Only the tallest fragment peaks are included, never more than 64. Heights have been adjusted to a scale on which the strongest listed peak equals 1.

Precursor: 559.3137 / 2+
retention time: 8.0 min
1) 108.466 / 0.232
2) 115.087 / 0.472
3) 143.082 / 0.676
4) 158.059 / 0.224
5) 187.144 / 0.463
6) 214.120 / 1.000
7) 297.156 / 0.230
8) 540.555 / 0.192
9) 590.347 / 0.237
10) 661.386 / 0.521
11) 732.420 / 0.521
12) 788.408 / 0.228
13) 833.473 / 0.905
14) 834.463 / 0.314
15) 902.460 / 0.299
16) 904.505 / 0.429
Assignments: [(115.087, "a2"), (143.082, "b2"), (214.120, "b3"), (590.347, "y6"), (661.386, "y7"), (732.420, "y8"), (833.473, "y9"), (904.505, "y10")]
Hits:
- AAAATAATVAATK, probability 0.99
Modifications: none; Calculated monoisotopic mass: 1116.6139 Da; Mass error: -0.9 ppm; Bonds covered: 6 of 12; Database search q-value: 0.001; Protein: Oleate hydratase (CPZ25_004205, A0A4V1GLQ0); Location: 19-31; Termini: one end was not made by the enzyme

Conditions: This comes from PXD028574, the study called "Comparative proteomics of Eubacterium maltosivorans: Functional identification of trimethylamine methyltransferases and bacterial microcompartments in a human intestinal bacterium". The sample material stems from Eubacterium maltosivorans. Conditions of this sample: material: cells; medium: basal medium with 2.5 g/L peptone and 2.5 g/L yeast extract; time: late exponential phase. Enzyme: trypsin. The instrument was Orbitrap Exploris 480, and the fragmentation method was HCD.